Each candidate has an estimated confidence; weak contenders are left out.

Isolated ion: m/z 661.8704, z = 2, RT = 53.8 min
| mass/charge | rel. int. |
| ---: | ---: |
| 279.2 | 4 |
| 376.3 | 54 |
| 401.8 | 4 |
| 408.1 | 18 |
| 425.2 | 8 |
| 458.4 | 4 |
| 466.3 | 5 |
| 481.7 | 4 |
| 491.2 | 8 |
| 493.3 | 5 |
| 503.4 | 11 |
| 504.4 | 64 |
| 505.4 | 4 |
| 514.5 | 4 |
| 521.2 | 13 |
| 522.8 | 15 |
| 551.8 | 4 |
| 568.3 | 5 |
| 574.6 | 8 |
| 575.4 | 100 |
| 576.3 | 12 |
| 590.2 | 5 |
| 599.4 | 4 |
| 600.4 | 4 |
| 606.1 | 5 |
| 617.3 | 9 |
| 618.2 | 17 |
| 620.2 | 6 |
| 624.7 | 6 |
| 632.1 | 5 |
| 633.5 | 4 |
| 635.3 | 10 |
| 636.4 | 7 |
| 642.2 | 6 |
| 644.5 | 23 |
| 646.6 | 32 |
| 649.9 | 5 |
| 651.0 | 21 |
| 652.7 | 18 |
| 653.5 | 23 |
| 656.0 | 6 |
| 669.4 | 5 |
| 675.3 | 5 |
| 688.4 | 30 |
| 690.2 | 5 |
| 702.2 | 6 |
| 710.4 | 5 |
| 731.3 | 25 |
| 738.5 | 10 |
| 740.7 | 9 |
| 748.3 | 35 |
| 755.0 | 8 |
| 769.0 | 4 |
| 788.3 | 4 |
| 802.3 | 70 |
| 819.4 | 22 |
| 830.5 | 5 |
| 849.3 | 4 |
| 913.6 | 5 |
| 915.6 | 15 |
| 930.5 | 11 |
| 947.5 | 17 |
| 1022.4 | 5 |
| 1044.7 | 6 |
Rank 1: FMELNLAQK(+229.16), 99%
Mods: a TMT 6/10/11-plex tag on K9
Theoretical neutral mass: 1321.7267 Da
Backbone bonds with an ion: 7 of 8
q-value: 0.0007
Observed mass: 1321.726 Da
Matched peaks:
m/z 575.4: y3
m/z 802.3: y5 or b7-17
m/z 504.4: y2
m/z 376.3: y1
m/z 748.3: b6
m/z 688.4: y4
m/z 731.3: b6-17
m/z 819.4: b7
m/z 408.1: b3
m/z 652.7: parent-18^2
m/z 618.2: b5-17
m/z 947.5: b8
m/z 915.6: y6
m/z 522.8: y7^2
m/z 521.2: b4
m/z 576.3: y3 isotope
m/z 930.5: b8-17
m/z 635.3: b5
m/z 617.3: b5-18
m/z 1044.7: y7
m/z 493.3: a4
m/z 505.4: y2 isotope
m/z 279.2: b2
m/z 458.4: y6^2
m/z 401.8: y5^2

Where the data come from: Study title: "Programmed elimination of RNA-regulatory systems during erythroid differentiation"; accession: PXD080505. The study covers Homo sapiens and Mus musculus. The sample: material: sorted blood reticulocytes; method: TMT multiplexed, SPS-MS3 with FAIMS; fraction: BPRP fraction 09. Proteolysis: trypsin. Fragmentation mode: CID. Fragments were measured at unit resolution, so match them within 0.5 m/z.